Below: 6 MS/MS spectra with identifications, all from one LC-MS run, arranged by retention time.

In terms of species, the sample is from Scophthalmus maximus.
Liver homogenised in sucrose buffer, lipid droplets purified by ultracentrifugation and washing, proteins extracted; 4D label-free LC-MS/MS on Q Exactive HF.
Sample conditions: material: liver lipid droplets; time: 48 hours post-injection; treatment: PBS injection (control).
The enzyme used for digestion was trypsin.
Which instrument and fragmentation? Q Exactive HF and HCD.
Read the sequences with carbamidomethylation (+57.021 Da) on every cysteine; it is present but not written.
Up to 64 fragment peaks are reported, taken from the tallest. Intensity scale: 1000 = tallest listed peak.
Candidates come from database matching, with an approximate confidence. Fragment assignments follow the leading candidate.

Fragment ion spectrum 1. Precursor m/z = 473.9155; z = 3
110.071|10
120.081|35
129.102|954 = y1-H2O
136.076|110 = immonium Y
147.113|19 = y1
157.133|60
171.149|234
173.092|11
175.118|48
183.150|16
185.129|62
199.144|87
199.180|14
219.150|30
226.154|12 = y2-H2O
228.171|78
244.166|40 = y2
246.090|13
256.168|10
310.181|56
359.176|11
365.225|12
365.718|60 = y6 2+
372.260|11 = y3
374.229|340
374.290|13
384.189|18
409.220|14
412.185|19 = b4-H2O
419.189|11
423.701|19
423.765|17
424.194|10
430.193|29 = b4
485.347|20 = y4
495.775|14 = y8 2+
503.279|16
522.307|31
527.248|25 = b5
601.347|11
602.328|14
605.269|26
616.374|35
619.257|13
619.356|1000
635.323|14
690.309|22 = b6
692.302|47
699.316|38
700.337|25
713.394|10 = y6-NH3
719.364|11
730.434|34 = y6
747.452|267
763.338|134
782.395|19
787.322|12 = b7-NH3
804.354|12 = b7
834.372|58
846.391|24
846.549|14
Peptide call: KGEDPYNMLKPK (prob. 90%)
Elemental formula: C63H102N16O19S | Theoretical neutral mass: 1418.7228 Da | Explained intensity: 32% | Bonds covered: 8 of 11 | Observed mass: 1418.725 Da
Looks chimeric with: LAASWEDR, 2+, precursor 474.23. Ions: y1 175.118, b2 185.129, b3 256.168, y3 419.189, y4 605.269, y5 692.302, y6 763.338, y7 834.372

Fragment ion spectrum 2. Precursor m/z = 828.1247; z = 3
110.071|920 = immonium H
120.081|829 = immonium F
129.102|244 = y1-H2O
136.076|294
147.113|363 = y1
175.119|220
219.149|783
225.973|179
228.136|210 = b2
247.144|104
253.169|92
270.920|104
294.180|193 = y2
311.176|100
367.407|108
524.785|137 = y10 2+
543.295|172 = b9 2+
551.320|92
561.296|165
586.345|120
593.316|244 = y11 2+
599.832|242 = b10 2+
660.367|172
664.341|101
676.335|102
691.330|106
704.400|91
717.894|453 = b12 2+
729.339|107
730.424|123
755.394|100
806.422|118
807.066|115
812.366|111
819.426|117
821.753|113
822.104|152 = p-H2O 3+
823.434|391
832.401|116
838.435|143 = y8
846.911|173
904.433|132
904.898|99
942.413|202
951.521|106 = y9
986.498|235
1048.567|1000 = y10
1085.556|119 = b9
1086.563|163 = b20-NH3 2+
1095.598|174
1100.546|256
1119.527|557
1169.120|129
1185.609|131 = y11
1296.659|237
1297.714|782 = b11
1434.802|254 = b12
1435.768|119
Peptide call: VQSQERPLFLVHPIEGSISAFK (prob. 90%)
Elemental formula: C114H180N30O32 | Theoretical neutral mass: 2481.3380 Da | Explained intensity: 51% | Bonds covered: 9 of 21 | Observed mass: 2481.352 Da
Looks chimeric with: FVDGLM[Oxidation]IHSGDPVNYYVDTAVR, 3+, precursor 828.73. Ions: y1 175.119, b2 247.144, y5 561.296, y6 660.367, y7 823.434, y8 986.498, y11 1296.659

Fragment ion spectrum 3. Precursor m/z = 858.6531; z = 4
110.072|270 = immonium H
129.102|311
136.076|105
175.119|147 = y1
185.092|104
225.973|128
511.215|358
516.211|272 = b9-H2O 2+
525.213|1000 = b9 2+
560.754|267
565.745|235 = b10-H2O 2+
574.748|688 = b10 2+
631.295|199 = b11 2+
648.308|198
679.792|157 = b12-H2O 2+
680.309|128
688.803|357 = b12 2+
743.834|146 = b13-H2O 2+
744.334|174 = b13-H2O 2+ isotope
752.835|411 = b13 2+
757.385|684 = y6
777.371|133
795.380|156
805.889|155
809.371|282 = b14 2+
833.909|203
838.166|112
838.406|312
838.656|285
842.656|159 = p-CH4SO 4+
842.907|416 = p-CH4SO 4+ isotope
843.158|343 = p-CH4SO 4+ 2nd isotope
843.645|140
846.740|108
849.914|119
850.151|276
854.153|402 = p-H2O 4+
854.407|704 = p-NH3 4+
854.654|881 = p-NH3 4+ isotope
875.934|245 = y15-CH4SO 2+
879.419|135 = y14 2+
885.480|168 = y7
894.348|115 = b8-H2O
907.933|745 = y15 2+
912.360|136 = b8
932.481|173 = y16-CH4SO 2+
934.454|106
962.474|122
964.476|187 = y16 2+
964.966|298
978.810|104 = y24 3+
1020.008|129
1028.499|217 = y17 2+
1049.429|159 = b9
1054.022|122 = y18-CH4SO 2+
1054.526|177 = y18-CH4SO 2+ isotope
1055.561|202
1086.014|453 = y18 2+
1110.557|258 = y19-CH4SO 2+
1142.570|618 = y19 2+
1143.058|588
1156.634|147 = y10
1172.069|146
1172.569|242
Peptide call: EGSSHNWNHVIDQIGM[Oxidation]FCFTGLKPEQVER (prob. 99%)
Elemental formula: C149H223N43O47S2 | Theoretical neutral mass: 3430.5823 Da | Explained intensity: 69% | Bonds covered: 13 of 28 | Observed mass: 3430.583 Da

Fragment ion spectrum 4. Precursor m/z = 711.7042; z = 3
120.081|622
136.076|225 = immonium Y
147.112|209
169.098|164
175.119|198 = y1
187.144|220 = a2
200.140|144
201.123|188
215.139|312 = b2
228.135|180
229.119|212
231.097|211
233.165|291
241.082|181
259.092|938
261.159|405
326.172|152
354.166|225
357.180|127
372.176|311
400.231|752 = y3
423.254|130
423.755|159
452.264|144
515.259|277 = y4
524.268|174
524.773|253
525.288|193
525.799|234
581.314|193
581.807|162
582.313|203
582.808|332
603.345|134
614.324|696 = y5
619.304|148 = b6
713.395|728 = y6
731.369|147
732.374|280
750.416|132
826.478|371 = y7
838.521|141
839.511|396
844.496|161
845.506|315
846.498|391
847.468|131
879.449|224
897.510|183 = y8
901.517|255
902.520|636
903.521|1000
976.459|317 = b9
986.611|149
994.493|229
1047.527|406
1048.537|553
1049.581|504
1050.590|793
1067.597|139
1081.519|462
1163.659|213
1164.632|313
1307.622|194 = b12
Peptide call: TLISGM[Oxidation]IDEPYAIVVDPQR (prob. 99%)
Elemental formula: C94H153N23O31S | Theoretical neutral mass: 2132.0824 Da | Explained intensity: 24% | Bonds covered: 10 of 18 | Observed mass: 2132.091 Da

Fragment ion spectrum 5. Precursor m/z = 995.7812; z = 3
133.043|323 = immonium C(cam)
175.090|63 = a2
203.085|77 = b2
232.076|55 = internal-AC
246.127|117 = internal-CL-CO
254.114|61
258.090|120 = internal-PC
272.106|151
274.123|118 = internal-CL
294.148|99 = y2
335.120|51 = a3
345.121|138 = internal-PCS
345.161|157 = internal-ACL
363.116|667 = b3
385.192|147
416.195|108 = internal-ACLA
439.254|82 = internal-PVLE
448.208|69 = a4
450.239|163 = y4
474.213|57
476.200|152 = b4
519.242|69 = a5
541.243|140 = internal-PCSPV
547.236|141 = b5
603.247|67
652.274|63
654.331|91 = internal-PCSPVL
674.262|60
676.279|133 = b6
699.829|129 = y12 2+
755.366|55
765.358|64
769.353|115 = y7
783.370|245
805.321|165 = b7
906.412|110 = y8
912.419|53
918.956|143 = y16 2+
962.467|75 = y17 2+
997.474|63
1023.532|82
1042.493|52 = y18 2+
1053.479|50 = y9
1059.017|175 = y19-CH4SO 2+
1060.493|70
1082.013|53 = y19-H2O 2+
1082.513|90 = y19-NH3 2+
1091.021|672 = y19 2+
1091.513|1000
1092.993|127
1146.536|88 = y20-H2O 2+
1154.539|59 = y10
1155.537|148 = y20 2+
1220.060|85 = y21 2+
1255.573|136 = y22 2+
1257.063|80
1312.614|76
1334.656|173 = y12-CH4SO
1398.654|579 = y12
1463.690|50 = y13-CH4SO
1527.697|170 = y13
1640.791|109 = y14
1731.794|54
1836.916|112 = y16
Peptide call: MACLAEEPCSPVLEPFTFHGFDGVM[Oxidation]K (prob. 99%)
Elemental formula: C132H197N31O40S4 | Theoretical neutral mass: 2984.3217 Da | Explained intensity: 72% | Bonds covered: 18 of 25 | Observed mass: 2984.322 Da

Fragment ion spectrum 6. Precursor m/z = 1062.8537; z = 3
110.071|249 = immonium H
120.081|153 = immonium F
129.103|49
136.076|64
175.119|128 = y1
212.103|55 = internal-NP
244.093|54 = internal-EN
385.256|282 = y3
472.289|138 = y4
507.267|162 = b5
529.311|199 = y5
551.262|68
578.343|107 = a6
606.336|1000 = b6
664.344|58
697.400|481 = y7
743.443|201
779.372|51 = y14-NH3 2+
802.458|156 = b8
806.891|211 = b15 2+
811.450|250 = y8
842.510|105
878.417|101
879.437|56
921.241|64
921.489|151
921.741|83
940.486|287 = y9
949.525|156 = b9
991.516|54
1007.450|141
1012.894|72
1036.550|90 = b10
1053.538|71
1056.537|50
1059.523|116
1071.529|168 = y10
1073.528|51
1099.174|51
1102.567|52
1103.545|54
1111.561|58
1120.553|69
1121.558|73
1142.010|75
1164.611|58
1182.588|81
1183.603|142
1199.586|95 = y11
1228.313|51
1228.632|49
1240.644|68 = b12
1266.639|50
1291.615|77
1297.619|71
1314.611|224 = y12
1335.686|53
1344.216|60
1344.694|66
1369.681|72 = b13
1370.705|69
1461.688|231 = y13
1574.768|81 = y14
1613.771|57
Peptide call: HGAQLVPVFSFGENELFDQMENPAGSPLR (prob. 99%)
Elemental formula: C142H212N38O44S | Theoretical neutral mass: 3185.5240 Da | Explained intensity: 64% | Bonds covered: 19 of 28 | Observed mass: 3185.539 Da